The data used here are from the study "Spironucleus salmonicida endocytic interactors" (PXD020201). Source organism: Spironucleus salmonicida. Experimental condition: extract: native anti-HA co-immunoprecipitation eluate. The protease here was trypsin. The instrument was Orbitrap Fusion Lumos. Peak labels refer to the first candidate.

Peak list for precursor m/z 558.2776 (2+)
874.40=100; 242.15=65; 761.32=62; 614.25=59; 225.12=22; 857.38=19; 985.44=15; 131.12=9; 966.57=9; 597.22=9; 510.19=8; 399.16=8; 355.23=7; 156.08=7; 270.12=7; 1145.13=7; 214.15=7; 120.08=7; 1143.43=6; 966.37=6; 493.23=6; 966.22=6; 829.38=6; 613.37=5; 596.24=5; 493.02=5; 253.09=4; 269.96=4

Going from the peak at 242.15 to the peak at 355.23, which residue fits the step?
The gap equals 113.08 and corresponds to leucine or isoleucine (L/I), which has a residue mass of 113.08.

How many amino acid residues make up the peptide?
9 residues long.

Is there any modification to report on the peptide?
Negative.

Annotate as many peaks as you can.
y1 +H = 156.08; y2 +N = 270.12; y3 +E = 399.16; y5 +SQ = 614.25; y6 +F = 761.32; y7 +L = 874.40; b2 +LQ = 242.15; b3 +L = 355.23; y2-NH3 = 253.09; y4-NH3 = 510.19; y5-H2O = 596.24; y5-NH3 = 597.22; y7-NH3 = 857.38; y8-NH3 = 985.44; b2-NH3 = 225.12; a2 = 214.15; Imm-F = 120.08

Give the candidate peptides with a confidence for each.
LQLFSQENH
Certainty: 0.99
Could also be: nothing close

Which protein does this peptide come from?
Kinase, STE STE20 (SS50377_14859, V6LM38), residues 388 to 396.

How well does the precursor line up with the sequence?
By calculation the m/z is 558.2776, which means an error of -0.1 ppm.

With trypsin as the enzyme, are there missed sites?
No missed sites.